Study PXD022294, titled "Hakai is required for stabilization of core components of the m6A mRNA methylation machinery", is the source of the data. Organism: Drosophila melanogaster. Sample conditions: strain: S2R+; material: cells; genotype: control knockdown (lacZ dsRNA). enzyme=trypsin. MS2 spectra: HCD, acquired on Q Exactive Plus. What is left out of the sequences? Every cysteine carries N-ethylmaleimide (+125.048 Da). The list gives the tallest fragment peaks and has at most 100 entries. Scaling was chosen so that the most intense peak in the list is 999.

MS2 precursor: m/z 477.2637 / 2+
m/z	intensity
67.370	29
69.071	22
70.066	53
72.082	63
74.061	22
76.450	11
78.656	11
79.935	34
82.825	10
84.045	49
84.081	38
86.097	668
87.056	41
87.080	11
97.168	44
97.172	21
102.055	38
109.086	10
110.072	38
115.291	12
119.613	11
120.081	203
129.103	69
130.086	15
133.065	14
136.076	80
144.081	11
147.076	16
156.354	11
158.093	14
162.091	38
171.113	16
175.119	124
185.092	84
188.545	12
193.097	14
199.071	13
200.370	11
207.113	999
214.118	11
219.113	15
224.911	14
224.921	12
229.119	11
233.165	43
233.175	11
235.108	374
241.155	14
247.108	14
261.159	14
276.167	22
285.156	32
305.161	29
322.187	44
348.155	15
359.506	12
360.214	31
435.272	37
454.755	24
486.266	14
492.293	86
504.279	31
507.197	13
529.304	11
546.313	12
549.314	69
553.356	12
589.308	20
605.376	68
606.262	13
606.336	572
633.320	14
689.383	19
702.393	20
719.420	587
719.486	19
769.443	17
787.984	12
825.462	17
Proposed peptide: SFIGNLFR
Assignment confidence: 0.99
PTMs: none | Formula: C45H68N12O11 | Theoretical neutral mass: 952.5131 Da | Backbone bonds with an ion: 6 of 7 | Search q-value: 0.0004 | Protein match: DNA-directed RNA polymerase I subunit RPA2 (Polr1B, P20028) | Location: 301-308 | Organism: Drosophila melanogaster | Measured neutral mass: 952.513 Da | Residues the ladder does not order: S1-F2
Fragment ions:
175.119 y1
322.187 y2
435.272 y3
549.314 y4
606.336 y5
719.420 y6
360.214 y6(2+)
235.108 b2
158.093 y1-17
305.161 y2-17
589.308 y5-17
702.393 y6-17
207.113 a2
171.113 int. IG
233.165 int. FI-28
261.159 int. FI
285.156 int. IGN
86.097 immonium L/I
87.056 immonium N
120.081 immonium F